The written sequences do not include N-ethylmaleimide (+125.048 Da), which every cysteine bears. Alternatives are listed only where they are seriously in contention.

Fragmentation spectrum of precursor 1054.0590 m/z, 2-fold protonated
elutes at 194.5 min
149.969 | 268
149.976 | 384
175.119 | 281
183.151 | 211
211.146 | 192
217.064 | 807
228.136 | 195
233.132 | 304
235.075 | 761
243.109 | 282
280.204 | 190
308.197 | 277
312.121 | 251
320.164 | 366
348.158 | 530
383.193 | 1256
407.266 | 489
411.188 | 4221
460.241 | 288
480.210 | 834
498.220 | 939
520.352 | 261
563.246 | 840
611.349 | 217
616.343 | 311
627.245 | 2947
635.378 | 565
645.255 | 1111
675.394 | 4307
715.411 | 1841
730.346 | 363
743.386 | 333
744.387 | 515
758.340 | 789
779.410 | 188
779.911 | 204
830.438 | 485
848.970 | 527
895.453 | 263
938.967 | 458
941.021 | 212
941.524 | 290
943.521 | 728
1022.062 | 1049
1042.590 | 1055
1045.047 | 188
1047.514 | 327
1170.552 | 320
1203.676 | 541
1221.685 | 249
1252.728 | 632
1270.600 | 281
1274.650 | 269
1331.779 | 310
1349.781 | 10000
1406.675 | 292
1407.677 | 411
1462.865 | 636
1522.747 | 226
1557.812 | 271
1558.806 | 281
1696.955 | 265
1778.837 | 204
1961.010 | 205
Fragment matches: y4 at 460.241; y5 at 616.343; y6 at 715.411; y7 at 830.438; y8 at 943.521; y9 at 1042.590; y11 at 1252.728; y12 at 1349.781; y12 2+ at 675.394; y13 at 1462.865; y15 2+ at 848.970; b3 at 312.121; b4 at 411.188; b5 at 498.220; b6 at 645.255; b7 at 758.340; b18 at 1961.010; y12-H2O at 1331.779; b5-H2O at 480.210; b6-H2O at 627.245; b10-H2O at 1047.514; a4 at 383.193; a7 at 730.346; parent-CH4SO 2+ at 1022.062; parent-H2O 2+ at 1045.047; int(IP-CO) at 183.151; int(IP) at 211.146; int(SM(+15.99)-H2O) at 217.064; int(SM(+15.99)) at 235.075; int(IPP) at 308.197; int(SM(+15.99)I) at 348.158; int(PPIV) at 407.266; int(PPIVL) at 520.352; int(PPIVLD) at 635.378
Sequence: (-17.03)-QEAVSM(+15.99)IPPIVLDVRPTDK
How sure: 0.99
Could also be: none close
Mods: cyclisation to pyroglutamate on the N-terminus and oxidation on M6; Formula: C93H155N23O30S; Precursor error: +0.2 ppm; Bond coverage: 13 of 18; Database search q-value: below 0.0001; Protein match: tRNA (cytosine(34)-C(5))-methyltransferase (Nsun2, Q9W4M9); Position in protein: 161-179; Observed mass: 2106.103 Da

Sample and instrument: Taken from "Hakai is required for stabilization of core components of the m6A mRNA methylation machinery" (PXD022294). Sample source (organism): Drosophila melanogaster. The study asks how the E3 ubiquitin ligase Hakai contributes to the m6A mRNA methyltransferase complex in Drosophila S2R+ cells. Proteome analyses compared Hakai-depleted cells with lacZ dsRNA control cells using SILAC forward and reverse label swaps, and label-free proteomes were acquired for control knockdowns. Recorded for this sample: strain: S2R+; material: cells; genotype: control knockdown (lacZ dsRNA). Peptides were produced with trypsin as the protease. Fragmentation was carried out by HCD, with Q Exactive Plus as the instrument.